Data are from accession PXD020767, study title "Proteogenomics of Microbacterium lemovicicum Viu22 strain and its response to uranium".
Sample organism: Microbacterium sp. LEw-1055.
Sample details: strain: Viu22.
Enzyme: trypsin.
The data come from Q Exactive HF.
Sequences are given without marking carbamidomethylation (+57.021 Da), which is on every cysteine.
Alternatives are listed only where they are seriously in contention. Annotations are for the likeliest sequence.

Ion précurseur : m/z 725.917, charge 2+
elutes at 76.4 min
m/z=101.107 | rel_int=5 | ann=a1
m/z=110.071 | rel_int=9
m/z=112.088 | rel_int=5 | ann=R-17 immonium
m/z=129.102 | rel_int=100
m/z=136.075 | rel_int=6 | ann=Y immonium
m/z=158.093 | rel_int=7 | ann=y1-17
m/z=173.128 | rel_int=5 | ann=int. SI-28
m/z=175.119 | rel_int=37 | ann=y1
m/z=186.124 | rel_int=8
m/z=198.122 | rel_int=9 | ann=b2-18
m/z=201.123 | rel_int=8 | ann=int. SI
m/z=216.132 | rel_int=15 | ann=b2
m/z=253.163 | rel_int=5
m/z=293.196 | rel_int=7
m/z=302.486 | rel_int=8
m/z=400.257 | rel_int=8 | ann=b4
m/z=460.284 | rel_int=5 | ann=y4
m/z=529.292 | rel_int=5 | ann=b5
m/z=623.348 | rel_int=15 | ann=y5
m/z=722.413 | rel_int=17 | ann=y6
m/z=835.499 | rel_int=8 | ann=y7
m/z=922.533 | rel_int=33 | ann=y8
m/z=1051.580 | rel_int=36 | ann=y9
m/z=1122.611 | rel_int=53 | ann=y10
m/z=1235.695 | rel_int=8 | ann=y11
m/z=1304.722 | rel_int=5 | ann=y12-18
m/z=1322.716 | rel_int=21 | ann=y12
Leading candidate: KSIAESIVYTALR
Est. probability: 99%
Could also be: none close
Modified residues: none; Calculated mass: 1449.8191 Da; Explained intensity: 70%; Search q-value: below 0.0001; Measured neutral mass: 1449.819 Da